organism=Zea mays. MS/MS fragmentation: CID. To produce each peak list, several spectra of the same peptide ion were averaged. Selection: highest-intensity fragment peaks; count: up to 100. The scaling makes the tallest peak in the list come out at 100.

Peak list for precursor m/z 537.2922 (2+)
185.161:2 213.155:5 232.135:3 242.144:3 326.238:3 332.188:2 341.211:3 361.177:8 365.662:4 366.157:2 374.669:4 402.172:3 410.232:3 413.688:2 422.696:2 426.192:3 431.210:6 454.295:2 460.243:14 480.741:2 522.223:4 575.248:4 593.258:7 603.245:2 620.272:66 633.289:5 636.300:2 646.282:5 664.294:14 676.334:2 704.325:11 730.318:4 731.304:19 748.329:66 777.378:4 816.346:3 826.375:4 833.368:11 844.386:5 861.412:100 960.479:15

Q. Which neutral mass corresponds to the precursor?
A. 1072.570 Da; that is (m/z − 1.00728) times 2.

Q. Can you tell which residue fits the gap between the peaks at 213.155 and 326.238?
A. Measured gap 113.083 versus residue mass 113.084: a match to leucine or isoleucine (L/I).

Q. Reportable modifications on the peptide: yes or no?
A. Yes. On the peptide: carbamidomethylation on C5.

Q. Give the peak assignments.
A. 232.135 (y2), 361.177 (y3), 460.243 (y4), 620.272 (y5), 748.329 (y6), 374.669 (y6++), 861.412 (y7), 431.210 (y7++), 960.479 (y8), 480.741 (y8++), 213.155 (b2), 326.238 (b3), 454.295 (b4), 603.245 (y5-NH3), 730.318 (y6-H2O), 731.304 (y6-NH3), 365.662 (y6-H2O++), 366.157 (y6-NH3++), 844.386 (y7-NH3), 422.696 (y7-NH3++), 185.161 (a2), 242.144 (internal LQ), 341.211 (internal VLQ), 402.172 (internal LQC(+57.02))

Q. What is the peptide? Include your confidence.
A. LVLQC(+57.02)VEGR
Confidence: 99%